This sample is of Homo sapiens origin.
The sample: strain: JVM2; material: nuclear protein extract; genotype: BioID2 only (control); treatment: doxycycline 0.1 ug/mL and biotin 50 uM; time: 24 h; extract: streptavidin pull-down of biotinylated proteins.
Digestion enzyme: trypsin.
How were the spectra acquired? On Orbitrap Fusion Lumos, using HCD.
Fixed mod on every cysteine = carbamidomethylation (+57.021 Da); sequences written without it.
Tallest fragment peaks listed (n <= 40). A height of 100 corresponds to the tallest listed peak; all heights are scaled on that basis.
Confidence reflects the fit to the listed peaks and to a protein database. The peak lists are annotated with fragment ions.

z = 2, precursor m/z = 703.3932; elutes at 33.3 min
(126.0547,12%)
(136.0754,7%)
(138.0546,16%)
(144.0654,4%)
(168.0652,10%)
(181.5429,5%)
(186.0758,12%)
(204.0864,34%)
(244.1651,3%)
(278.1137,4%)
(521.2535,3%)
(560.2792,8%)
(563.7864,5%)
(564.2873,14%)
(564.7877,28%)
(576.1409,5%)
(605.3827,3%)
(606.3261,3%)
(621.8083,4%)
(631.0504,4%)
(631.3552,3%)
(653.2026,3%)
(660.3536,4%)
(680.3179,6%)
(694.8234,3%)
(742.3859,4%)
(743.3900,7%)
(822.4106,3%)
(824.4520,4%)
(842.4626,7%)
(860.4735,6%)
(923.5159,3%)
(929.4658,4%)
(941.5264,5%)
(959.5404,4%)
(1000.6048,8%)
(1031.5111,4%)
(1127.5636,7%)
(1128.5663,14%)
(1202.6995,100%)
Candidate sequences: unidentified